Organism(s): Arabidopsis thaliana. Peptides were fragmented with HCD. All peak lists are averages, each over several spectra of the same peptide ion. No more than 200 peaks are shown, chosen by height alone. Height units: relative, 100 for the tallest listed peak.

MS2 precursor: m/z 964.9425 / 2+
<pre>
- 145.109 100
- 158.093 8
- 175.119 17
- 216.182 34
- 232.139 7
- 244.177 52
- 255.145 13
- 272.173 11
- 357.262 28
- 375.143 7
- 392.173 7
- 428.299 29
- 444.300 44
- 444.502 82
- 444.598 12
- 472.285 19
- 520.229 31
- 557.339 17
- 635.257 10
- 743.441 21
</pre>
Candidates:
- [iTRAQ4plex]-VLAESESSAFEDQC[Carbamidomethyl]GR, probability 0.99
Formula: C76[13C]3H125N22[15N]O31S; Protein: Beta carbonic anhydrase 2, chloroplastic (BCA2, P42737); Taxon: Arabidopsis thaliana; Order taken from the database: S5-E11
Peak identities:
- 145.109: whole tag
- 158.093: y1-NH3
- 175.119: y1
- 216.182: a1
- 232.139: y2
- 244.177: b1
- 357.262: b2
- 375.143: y3-NH3
- 392.173: y3
- 428.299: b3
- 520.229: y4
- 557.339: b4
- 635.257: y5